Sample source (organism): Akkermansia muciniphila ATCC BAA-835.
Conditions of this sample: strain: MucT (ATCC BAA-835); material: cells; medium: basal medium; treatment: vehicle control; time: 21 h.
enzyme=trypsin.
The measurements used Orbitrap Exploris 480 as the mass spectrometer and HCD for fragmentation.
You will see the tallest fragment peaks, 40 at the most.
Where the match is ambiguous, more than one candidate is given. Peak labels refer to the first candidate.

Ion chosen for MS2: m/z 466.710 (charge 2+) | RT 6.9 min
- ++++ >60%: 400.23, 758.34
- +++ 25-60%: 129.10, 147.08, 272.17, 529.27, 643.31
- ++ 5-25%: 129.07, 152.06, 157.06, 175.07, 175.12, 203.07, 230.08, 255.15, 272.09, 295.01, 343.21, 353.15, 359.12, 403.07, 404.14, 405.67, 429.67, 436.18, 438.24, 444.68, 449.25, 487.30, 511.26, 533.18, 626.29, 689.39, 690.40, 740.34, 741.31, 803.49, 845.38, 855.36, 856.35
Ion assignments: y1 +R at 175.12, y2 +P at 272.17, y3 +A at 343.21, y4 +G at 400.23, y5 +E at 529.27, y6 +N at 643.31, y7 +D at 758.34, y8 +S at 845.38, b2 +SS at 175.07, b4 +DN at 404.14, b5 +E at 533.18, y2-NH3 at 255.15, y5-H2O at 511.26, y6-NH3 at 626.29, y7-H2O at 740.34, y7-NH3 at 741.31, b2-H2O at 157.06, b3-H2O at 272.09, a2 at 147.08, int GA at 129.07, int SD at 203.07, int DN at 230.08, int DNE at 359.12
Ranked matches:
1) SSDNEGAPR: 0.99
Chemical formula: C35H57N13O17
Calculated monoisotopic mass: 931.3995 Da
Explained intensity: 72%
Organism: Akkermansia muciniphila
Neutral mass: 931.405 Da
Stretches of unproven order: none